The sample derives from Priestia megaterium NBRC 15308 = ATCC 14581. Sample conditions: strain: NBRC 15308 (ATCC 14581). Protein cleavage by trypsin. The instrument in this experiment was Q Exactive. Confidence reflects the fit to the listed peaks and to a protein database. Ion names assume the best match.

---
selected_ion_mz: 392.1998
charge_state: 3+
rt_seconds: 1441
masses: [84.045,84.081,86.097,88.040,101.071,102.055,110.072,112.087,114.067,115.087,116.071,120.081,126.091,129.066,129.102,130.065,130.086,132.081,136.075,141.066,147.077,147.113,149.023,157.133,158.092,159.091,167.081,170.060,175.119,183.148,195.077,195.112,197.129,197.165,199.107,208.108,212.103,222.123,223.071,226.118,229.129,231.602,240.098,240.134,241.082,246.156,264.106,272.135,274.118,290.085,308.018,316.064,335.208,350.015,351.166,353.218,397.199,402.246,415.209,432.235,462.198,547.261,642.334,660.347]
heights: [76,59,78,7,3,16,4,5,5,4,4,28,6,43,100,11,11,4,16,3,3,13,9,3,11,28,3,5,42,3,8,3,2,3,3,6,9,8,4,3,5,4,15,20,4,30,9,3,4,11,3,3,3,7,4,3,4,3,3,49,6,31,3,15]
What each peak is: 175.119: y1 +R, 246.156: y2 +A, 432.235: y3 +W, 547.261: y4 +D, 660.347: y5 +I, 158.092: y1-NH3, 229.129: y2-NH3, 415.209: y3-NH3, 208.108: y3-NH3^2, 642.334: y5-H2O, 240.098: b2-H2O, 241.082: b2-NH3, 102.055: a1, 84.045: E-H2O immonium, 84.081: K-NH3 immonium, 86.097: L/I immonium, 88.040: D immonium, 101.071: Q immonium, 112.087: R-NH3 immonium, 159.091: W immonium
Proposed peptides: {"EQEKIDWAR": 0.99}
PTMs: none; Calculated monoisotopic mass: 1173.5778 Da; Error: -0.2 ppm; Explained intensity: 54%; Cleavages seen: 5 of 8; Taxon: Priestia megaterium; Neutral mass: 1173.578 Da